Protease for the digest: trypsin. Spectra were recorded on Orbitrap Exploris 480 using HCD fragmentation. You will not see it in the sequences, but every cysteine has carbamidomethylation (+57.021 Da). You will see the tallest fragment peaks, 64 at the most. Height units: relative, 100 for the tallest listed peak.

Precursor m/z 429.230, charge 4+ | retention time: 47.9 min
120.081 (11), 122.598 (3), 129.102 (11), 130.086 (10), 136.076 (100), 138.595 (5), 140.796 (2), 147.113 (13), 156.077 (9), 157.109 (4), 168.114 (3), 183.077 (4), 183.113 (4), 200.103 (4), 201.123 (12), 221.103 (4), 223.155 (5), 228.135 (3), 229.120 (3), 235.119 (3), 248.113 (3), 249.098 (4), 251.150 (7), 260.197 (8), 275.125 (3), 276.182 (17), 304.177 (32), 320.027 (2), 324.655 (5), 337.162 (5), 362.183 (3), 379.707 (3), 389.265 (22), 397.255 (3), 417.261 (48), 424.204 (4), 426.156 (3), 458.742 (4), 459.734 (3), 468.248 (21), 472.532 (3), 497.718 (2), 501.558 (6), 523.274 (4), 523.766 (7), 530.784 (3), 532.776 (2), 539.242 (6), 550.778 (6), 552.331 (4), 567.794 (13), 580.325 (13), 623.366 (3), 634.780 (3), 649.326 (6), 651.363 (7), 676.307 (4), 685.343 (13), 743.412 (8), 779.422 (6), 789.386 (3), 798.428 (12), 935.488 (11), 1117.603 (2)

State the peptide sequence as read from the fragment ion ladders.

The precursor m/z of 429.230 at charge 4+ translates to a neutral mass of 1712.891 Da.

The y series is read from the C-terminus and starts from water plus a proton (19.018):
y1 147.113: +128.095 = K
y2 260.197: +113.084 = L/I
y3 397.255: +137.058 = H
y5 685.343: +288.088 = a gap (could be C(+57.02) + Q, in either order)
y6 798.428: +113.085 = L/I
y7 935.488: +137.060 = H
Beyond the last y ion, up to the whole peptide (MH+): 778.41 = residues left unassigned

The b ions, taken from the N-terminus, build up from a proton (1.007):
b2 304.177: +303.170 = a gap (could be F + R, in either order)
b3 417.261: +113.084 = L/I
b4 580.325: +163.064 = Y
b5 651.363: +71.038 = A
b6 779.422: +128.059 = Q

Putting the steps together: {303.170}LYAQHL{288.088}HLK. This is not a full sequence. Read L as L or I.

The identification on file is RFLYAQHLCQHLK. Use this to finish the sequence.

RF accounts for the 303.170 gap (calc. 303.170).
C(+57.02)Q accounts for the 288.088 gap (calc. 288.089).
Total: 1712.893 Da calculated, 1712.891 Da from the precursor.

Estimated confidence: 0.99
What each peak is:
| m/z | ion |
|---|---|
| 136.076 | Y immonium |
| 417.261 | b3 |
| 304.177 | b2 |
| 389.265 | a3 |
| 468.248 | y7^2+ |
| 276.182 | a2 |
| 685.343 | y5 |
| 567.794 | y9^2+ |
| 580.325 | b4 |
| 147.113 | y1 |
| 798.428 | y6 |
| 120.081 | F immonium |
| 129.102 | y1-H2O |
| 935.488 | y7 |
| 130.086 | y1-NH3 |
| 260.197 | y2 |
| 651.363 | b5 |
| 523.766 | y8-NH3^2+ |
| 251.150 | internal-HL |
| 779.422 | b6 |
| 539.242 | internal-QHLC |
| 649.326 | y10^2+ |
| 337.162 | internal-AQH |
| 223.155 | internal-HL-CO |
| 523.274 | b12^3+ |
| 458.742 | b7^2+ |
| 552.331 | a4 |
| 200.103 | internal-AQ |
| 397.255 | y3 |
| 459.734 | y7-NH3^2+ |
| 426.156 | internal-CQH |
| 623.366 | a5 |
| 229.120 | y5^3+ |